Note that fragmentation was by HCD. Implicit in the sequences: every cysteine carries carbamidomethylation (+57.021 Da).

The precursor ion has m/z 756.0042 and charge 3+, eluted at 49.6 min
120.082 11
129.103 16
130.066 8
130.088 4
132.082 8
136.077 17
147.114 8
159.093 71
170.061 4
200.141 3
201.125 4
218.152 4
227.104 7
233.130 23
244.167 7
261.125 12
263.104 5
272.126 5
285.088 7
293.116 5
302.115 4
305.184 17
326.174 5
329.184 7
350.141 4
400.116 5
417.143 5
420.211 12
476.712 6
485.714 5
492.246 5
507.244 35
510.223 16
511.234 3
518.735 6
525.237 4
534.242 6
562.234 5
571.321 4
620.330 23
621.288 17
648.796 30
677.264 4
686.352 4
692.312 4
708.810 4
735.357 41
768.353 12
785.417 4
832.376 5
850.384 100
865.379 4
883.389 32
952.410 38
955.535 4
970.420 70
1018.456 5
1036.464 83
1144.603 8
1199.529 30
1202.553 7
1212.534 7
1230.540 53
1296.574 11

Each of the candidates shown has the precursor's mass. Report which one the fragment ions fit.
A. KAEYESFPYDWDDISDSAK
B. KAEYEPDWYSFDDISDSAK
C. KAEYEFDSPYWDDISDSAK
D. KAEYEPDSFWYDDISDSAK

Choose C, KAEYEFDSPYWDDISDSAK. b and y ion matches: 16 for A, 14 for B, 24 for C and 15 for D.

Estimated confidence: almost certain, 99%
Ion assignments:
147.114: y1
218.152: y2
305.184: y3
420.211: y4
507.244: y5
620.330: y6
735.357: y7
850.384: y8
1036.464: y9
518.735: y9^2
1199.529: y10
1296.574: y11
648.796: y11^2
692.312: y12^2
200.141: b2
329.184: b3
492.246: b4
621.288: b5
883.389: b7
970.420: b8
485.714: b8^2
534.242: b9^2
1230.540: b10
708.810: b11^2
129.103: y1-H2O
130.088: y1-NH3
201.125: y2-NH3
832.376: y8-H2O
1018.456: y9-H2O
510.223: y9-NH3^2
865.379: b7-H2O
952.410: b8-H2O
476.712: b8-H2O^2
525.237: b9-H2O^2
1212.534: b10-H2O
233.130: internal-PY-CO
261.125: internal-PY
263.104: internal-FD
293.116: internal-EY
302.115: internal-WD
417.143: internal-WDD
562.234: internal-PYWD
677.264: internal-PYWDD
120.082: imm F
136.077: imm Y
159.093: imm W